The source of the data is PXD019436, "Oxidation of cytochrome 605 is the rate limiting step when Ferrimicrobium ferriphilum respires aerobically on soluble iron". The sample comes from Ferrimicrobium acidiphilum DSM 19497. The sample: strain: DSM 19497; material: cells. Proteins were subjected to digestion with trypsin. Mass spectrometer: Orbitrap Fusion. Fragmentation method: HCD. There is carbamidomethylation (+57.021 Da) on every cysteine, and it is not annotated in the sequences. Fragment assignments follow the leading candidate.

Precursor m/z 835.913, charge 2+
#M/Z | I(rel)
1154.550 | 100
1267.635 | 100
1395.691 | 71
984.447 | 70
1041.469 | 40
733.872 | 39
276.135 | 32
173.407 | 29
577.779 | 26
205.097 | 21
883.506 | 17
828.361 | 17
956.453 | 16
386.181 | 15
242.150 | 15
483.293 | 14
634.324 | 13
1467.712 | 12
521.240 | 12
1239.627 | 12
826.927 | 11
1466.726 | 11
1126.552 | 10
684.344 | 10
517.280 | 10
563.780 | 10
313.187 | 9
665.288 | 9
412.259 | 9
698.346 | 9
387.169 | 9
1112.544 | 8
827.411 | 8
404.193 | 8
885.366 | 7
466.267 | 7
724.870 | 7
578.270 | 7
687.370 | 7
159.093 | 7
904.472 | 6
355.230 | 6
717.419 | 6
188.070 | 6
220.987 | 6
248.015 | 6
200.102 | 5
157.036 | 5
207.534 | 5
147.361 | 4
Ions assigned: y1 = 205.10, y2 = 276.14, y3 = 404.19, y4 = 517.28, y6 = 687.37, b5 = 665.29, b6 = 828.36, b7 = 885.37, b8 = 984.45, b9 = 1041.47, b9(2+) = 521.24, b10 = 1154.55, b10(2+) = 577.78, b11 = 1267.64, b11(2+) = 634.32, b12 = 1395.69, b12(2+) = 698.35, b13 = 1466.73, b13(2+) = 733.87, y3-H2O = 386.18, y3-NH3 = 387.17, b13-H2O(2+) = 724.87, a8 = 956.45, a10 = 1126.55, p-NH3(2+) = 827.41, int. QA = 200.10, int. LQ = 242.15, int. LQA = 313.19, int. GLLQ = 412.26, imm. W = 159.09
Peptide call: SYREEYGVGLLQAW
Assignment confidence: secure, 99%
Other contenders: none
Modifications: none
Intensity explained: 79%
Backbone bonds with an ion: 9 of 13
From protein: Long-chain-fatty-acid--CoA ligase (FEAC_00250, A0A0D8FY06)
Residues: 303-316
Organism: Ferrimicrobium acidiphilum
Measured neutral mass: 1669.811 Da
Termini: one end was not made by the enzyme
Residues whose order the peaks leave open: S1-E5